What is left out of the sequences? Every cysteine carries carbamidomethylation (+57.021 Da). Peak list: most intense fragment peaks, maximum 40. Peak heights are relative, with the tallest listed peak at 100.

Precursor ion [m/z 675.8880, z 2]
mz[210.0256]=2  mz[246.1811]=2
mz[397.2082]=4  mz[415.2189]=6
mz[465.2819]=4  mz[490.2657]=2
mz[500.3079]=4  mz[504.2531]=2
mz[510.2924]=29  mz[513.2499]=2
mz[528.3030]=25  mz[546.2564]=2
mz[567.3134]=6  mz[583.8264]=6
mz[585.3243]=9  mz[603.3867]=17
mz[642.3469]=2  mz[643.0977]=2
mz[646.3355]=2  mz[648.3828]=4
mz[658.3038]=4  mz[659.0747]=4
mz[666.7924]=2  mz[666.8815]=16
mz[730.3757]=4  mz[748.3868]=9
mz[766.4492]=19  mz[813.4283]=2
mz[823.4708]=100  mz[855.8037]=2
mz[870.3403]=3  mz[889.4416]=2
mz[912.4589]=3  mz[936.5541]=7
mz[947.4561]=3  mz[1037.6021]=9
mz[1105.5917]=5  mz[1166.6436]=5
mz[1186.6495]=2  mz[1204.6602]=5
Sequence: AIETLGYPFIVK - 99%
Mods: none
Chemical formula: C66H103N13O17
Neutral mass: 1349.761 Da
Peak assignments: y2+ = 246.1811; y5+ = 603.3867; y6+ = 766.4492; y7+ = 823.4708; y8+ = 936.5541; y9+ = 1037.6021; y10+ = 1166.6436; y10++ = 583.8264; b4+ = 415.2189; b5+ = 528.3030; b6+ = 585.3243; b7+ = 748.3868; b10+ = 1105.5917; b11+ = 1204.6602; b4-H2O+ = 397.2082; b5-H2O+ = 510.2924; b6-H2O+ = 567.3134; b7-H2O+ = 730.3757; b11-H2O+ = 1186.6495; a5+ = 500.3079; p-H2O++ = 666.8815

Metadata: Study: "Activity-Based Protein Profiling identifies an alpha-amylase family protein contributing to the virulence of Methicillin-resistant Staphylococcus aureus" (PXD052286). Origin (species): Staphylococcus aureus. Sample conditions: strain: USA300 JE2; material: cells; medium: tryptic soy agar with 100 mM MgCl2; time: 24 h growth; extract: streptavidin enrichment of probe-labelled proteins. enzyme=trypsin. Acquisition details: instrument LTQ Orbitrap, fragmentation CID.